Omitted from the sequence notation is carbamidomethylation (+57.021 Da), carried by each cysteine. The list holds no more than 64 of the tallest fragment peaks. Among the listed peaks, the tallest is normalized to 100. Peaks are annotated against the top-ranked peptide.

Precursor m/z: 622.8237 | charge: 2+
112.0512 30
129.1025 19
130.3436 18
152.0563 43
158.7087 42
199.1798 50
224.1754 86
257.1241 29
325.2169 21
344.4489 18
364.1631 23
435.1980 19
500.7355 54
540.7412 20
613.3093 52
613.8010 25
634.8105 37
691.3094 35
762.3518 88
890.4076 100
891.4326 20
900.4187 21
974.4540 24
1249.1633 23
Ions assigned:
y8: 890.4076
y7: 762.3518
a2: 199.1798
y6: 691.3094
internal QAG: 257.1241
y3: 364.1631
y1-H2O: 129.1025
y4: 435.1980
Top candidate: LLQQAQQAGCK
Estimated confidence: 0.99
Other contenders: none close
Modifications: only the fixed ones; Monoisotopic mass: 1243.6343 Da; Mass error: -1.2 ppm; Matched intensity: 41%; Protein: Quinate/shikimate dehydrogenase (ydiB, Q8X5Y4); Location: 241-251; Order taken from the database: L1-Q3, G9-K11

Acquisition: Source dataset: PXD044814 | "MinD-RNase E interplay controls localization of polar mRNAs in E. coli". Sample species: Escherichia coli. Minicells purified and lysed; anti-GFP pull-down of MS2-GFP-bound mRNA-protein complexes; on-bead trypsin digestion, C18 stage tips; nano-UPLC (Easy-nLC1000) 240-min gradient on Q Exactive Plus, HCD; MaxQuant/Perseus analysis. The peptides result from digestion with trypsin. Instrument: Q Exactive Plus. These are deconvoluted peaks, so an ion of higher charge, the precursor included, can appear at its 1+ m/z.